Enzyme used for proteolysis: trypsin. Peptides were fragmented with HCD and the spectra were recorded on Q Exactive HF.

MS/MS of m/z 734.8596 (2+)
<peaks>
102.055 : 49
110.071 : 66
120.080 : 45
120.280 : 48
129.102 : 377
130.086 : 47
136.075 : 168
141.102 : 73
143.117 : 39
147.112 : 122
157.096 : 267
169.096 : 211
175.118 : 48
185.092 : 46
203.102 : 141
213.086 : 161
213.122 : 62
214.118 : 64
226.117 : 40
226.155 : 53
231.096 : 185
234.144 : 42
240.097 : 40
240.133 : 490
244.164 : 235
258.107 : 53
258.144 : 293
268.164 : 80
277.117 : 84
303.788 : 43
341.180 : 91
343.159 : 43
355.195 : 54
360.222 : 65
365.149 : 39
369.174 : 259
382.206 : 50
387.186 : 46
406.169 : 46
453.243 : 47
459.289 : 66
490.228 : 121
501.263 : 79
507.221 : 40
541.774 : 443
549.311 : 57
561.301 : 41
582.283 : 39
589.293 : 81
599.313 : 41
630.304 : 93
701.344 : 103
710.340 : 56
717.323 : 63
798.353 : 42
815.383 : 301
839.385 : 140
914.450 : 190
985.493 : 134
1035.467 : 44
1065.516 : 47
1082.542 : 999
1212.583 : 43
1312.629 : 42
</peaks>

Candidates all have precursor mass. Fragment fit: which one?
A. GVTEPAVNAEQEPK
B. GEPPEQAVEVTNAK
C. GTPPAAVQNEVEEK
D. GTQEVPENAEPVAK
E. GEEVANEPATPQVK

A fits best.

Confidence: 0.90
Labelled peaks: 102.055 -> Imm-E, 129.102 -> a2, 130.086 -> y1-17, 141.102 -> internal-PA-28, 147.112 -> y1, 157.096 -> b2, 169.096 -> internal-PA, 203.102 -> internal-TE-28, 213.086 -> internal-TE-18, 214.118 -> internal-VN, 226.155 -> y2-18, 231.096 -> internal-TE, 240.097 -> internal-EQ-18, 240.133 -> b3-18, 244.164 -> y2, 258.107 -> internal-EQ, 258.144 -> b3, 268.164 -> internal-PAV, 355.195 -> y3-18, 369.174 -> b4-18, 382.206 -> internal-PAVN, 387.186 -> b4, 453.243 -> internal-PAVNA, 501.263 -> y4, 541.774 -> y10^2+, 582.283 -> internal-PAVNAE, 630.304 -> y5, 701.344 -> y6, 798.353 -> y7-17, 815.383 -> y7, 914.450 -> y8, 985.493 -> y9, 1065.516 -> y10-17, 1082.542 -> y10, 1312.629 -> y12